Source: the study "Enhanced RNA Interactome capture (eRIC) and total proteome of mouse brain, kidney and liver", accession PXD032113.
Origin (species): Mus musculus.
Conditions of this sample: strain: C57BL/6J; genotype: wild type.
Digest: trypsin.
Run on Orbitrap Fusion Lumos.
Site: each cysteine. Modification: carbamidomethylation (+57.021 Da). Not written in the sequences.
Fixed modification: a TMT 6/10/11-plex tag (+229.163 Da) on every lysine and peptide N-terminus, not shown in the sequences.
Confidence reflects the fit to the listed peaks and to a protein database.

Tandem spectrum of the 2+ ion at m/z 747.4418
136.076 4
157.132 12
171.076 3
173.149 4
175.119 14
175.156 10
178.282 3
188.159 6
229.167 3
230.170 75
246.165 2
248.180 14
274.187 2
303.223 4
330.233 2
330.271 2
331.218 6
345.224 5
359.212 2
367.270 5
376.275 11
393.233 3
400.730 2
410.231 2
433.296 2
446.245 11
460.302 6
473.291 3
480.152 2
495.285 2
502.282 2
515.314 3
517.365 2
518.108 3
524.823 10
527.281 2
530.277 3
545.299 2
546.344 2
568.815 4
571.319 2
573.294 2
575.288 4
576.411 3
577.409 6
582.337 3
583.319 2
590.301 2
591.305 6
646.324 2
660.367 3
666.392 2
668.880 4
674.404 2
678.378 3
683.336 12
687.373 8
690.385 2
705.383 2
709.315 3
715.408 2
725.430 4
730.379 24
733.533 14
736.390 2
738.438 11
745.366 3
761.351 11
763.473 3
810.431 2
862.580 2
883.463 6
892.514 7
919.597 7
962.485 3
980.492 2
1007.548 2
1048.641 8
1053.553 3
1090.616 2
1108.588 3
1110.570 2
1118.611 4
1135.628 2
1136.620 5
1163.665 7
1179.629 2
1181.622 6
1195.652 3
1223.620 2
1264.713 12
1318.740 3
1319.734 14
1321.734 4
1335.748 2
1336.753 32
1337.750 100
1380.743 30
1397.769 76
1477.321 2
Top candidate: TDEGEKK (99%)
Monoisotopic mass: 1492.8706 Da; Mass error: -1.0 ppm; Intensity explained: 26%; Backbone bonds with an ion: 6 of 6; From protein: Laminin subunit beta-1 (Lamb1, P02469); Position in protein: 1418-1424; Measured neutral mass: 1492.869 Da; Order taken from the database: none
Fragment matches: {"cleaved tag": 230.170, "y2": 733.533, "b2": 446.245, "y1": 376.275, "parent-H2O^2": 738.438, "b5": 761.351, "y5^2": 524.823, "y5": 1048.641, "y6": 1163.665, "y4": 919.597, "b1": 331.218, "y4^2": 460.302, "b3": 575.288, "a1": 303.223, "b6": 1118.611, "y6^2": 582.337, "a6": 1090.616, "y3": 862.580}